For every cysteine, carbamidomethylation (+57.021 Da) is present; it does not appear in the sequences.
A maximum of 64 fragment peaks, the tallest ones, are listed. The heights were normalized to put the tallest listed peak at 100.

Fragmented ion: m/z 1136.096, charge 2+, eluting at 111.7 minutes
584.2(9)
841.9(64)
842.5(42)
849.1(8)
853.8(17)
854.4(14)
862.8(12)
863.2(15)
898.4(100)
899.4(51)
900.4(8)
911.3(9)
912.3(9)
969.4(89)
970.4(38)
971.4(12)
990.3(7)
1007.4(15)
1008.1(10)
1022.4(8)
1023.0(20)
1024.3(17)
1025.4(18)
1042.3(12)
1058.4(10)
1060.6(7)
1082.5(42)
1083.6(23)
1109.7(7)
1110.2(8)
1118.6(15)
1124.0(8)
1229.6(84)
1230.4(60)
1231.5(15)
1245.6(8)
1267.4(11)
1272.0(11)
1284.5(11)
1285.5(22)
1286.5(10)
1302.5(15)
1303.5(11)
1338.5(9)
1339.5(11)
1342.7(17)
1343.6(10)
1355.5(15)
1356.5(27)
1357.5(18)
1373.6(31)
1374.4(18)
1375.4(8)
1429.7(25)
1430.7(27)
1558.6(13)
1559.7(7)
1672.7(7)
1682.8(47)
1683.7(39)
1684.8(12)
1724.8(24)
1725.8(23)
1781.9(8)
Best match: LNGEGQNESIFLAPLEEVLAK - 90%
Mods: none | Molecular formula: C101H163N25O34 | Monoisotopic mass: 2270.1794 Da | Share of listed intensity explained: 60% | Bonds covered: 9 of 20 | Source protein: Glutamate--cysteine ligase (HLI17_32200, A0A7Y2W929) | Neutral mass: 2270.177 Da | Residues the ladder does not order: L1-N2, G3-Q6, P14-K21
Assigned peaks:
898.4  y8
899.4  y8 13C
911.3  b9-H2O
912.3  b9-NH3
969.4  y9
970.4  y9 13C
1022.4  y19++
1025.4  b10-NH3
1042.3  b10
1082.5  y10
1083.6  y10 13C
1229.6  y11
1230.4  y11 13C
1284.5  b12-H2O
1285.5  b12-NH3
1286.5  b12-NH3 13C
1302.5  b12
1303.5  b12 13C
1342.7  y12
1343.6  y12 13C
1355.5  b13-H2O
1356.5  b13-NH3
1357.5  b13-NH3 13C
1373.6  b13
1374.4  b13 13C
1429.7  y13
1430.7  y13 13C
1558.6  y14
1559.7  y14 13C
1672.7  y15

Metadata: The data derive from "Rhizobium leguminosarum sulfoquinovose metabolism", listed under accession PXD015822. Organism(s): Rhizobium cf. leguminosarum. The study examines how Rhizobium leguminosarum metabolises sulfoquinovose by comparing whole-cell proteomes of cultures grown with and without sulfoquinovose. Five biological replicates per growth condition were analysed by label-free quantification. Sample conditions: material: whole cell lysate; treatment: sulfoquinovose. Digestion enzyme: trypsin. Fragmentation by CID; spectra measured on LTQ Orbitrap Elite. Expect fragment mass errors of up to 0.5 m/z.